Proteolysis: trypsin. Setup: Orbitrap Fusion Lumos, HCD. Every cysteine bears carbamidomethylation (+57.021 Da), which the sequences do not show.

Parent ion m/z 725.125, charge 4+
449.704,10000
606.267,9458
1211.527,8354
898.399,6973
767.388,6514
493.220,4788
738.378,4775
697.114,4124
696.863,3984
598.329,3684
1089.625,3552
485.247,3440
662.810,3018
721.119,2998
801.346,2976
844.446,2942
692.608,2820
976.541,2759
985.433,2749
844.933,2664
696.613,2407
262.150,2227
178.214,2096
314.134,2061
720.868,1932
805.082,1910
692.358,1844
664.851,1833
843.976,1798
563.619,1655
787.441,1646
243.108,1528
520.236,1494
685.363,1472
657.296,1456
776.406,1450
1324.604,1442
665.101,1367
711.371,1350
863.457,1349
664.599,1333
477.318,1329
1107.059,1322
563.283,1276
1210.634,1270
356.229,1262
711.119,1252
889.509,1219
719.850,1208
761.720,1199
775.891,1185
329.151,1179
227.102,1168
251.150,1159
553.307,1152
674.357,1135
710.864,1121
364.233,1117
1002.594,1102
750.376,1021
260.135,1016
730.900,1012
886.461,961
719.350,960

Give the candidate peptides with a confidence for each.
GGQK(+114.04)ISPDTVLHLILPESPGSHEESR
Confidence: very high, 99%

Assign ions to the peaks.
[(449.704, "y8(2+)"), (606.267, "y11(2+)"), (1211.527, "y11"), (898.399, "y8"), (767.388, "y21(3+)"), (493.220, "y9(2+)"), (738.378, "y20(3+)"), (697.114, "y24(4+) 13C2"), (696.863, "y24(4+) 13C"), (598.329, "b5"), (485.247, "b4"), (662.810, "y12(2+)"), (721.119, "precursor-NH3(4+) 13C"), (801.346, "y7"), (985.433, "y9"), (696.613, "y24(4+)"), (262.150, "y2"), (314.134, "internal PDT"), (720.868, "precursor-NH3(4+)"), (805.082, "y22(3+)"), (664.851, "y23(4+) 13C"), (843.976, "b15(2+)"), (563.619, "y15(3+) 13C"), (787.441, "b14(2+)"), (243.108, "b3"), (520.236, "y4"), (685.363, "b6"), (657.296, "y5"), (1324.604, "y12"), (665.101, "y23(4+) 13C2"), (711.371, "y25(4+) 13C2"), (664.599, "y23(4+)"), (477.318, "internal LHLI"), (1107.059, "y20(2+)"), (563.283, "y15(3+)"), (1210.634, "b11"), (356.229, "internal K(+114.04)I"), (711.119, "y25(4+) 13C"), (719.850, "y13(2+) 13C"), (775.891, "y14(2+)"), (329.151, "y5(2+)"), (227.102, "internal PE"), (251.150, "internal LH"), (674.357, "b12(2+)"), (710.864, "y25(4+)"), (364.233, "internal LHL"), (730.900, "b13(2+)"), (719.350, "y13(2+)")]